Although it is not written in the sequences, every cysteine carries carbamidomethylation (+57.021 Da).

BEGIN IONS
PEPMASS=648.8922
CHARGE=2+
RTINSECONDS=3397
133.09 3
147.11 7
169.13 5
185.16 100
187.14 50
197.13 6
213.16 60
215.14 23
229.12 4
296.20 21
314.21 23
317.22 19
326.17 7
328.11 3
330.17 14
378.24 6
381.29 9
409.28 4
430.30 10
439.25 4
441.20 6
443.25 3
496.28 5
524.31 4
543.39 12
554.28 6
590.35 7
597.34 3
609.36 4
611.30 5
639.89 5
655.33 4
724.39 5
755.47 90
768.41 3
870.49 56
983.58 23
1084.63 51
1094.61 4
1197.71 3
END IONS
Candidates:
* VLTIDPDLIGIK (99%)
Molecular formula: C60H105N13O18
Bonds covered: 9 of 11
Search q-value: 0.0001
Protein's organism: Synechocystis sp.
Neutral mass: 1295.770 Da
Residues the ladder does not order: P6-D7, G10-I11
Ions assigned:
185.16: a2
755.47: y7
213.16: b2
870.49: y8
1084.63: y10
187.14: LT-CO internal
215.14: LT internal
314.21: b3
983.58: y9
296.20: b3-H2O
317.22: y3
330.17: TID internal
543.39: y5
430.30: y4
147.11: y1
590.35: y11-H2O++
326.17: IDP internal
441.20: IDPD internal
197.13: LT-H2O internal
378.24: y7++
639.89: parent-H2O++
496.28: PDLIG internal
409.28: b4-H2O
609.36: PDLIGI internal
229.12: ID internal
439.25: PDLI internal
524.31: b5-H2O
443.25: LTID internal
1197.71: y11
328.11: DPD internal

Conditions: This one is from Synechocystis sp. PCC 6803 substr. GT-I. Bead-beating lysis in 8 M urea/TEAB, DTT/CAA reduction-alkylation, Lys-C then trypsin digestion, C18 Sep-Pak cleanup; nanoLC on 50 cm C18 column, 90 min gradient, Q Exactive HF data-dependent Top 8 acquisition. Digestion protease: trypsin. For these measurements the instrument was Q Exactive HF and fragmentation was done by HCD.